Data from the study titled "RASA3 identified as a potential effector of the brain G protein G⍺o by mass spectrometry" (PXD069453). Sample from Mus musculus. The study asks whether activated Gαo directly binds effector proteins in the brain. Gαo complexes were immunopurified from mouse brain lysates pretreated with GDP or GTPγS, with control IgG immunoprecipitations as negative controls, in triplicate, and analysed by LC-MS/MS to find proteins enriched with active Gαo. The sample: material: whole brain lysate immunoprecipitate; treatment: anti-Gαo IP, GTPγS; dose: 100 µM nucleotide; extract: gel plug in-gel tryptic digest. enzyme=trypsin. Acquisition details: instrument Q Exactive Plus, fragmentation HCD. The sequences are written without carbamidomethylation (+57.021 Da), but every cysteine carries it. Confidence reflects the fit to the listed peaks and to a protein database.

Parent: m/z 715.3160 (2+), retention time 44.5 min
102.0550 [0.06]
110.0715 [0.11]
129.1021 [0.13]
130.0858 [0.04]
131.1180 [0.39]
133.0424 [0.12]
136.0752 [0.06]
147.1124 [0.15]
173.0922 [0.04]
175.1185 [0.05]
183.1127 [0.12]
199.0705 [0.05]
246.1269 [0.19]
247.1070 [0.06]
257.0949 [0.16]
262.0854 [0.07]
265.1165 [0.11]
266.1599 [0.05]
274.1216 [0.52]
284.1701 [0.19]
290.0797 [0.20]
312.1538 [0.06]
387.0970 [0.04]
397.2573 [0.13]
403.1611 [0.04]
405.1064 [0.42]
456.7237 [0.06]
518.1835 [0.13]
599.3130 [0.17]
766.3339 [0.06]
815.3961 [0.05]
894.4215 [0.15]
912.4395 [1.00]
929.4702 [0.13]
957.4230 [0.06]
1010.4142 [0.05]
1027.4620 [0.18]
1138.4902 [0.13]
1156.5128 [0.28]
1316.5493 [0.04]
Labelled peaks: 912.4395 = y8+, 274.1216 = b2+, 405.1064 = internal CED, 1156.5128 = y10+, 290.0797 = internal CE, 284.1701 = y2+, 246.1269 = a2+, 1027.4620 = y9+, 599.3130 = y5+, 894.4215 = y8-H2O+, 147.1124 = y1+, 129.1021 = y1-H2O+, 397.2573 = y3+, 518.1835 = b4+, 1138.4902 = y10-H2O+, 133.0424 = immonium C(cam), 110.0715 = immonium H, 262.0854 = internal CE-CO, 102.0550 = immonium E, 456.7237 = y8++, 266.1599 = y2-H2O+, 815.3961 = y7+, 403.1611 = b3+, 130.0858 = y1-NH3+, 1316.5493 = y11+, 387.0970 = internal CED-H2O
Candidate sequences:
  ICEDPTDSDLHK: 99%
Modified residues: only the fixed ones; Elemental formula: C58H92N16O24S; Monoisotopic mass: 1428.6191 Da; Matched intensity: 77%; Cleavages seen: 9 of 11; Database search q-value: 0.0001; Protein match: RAS protein activator like 2 (Rasal2, E9PW37); Protein positions: 796-807; Neutral mass: 1428.617 Da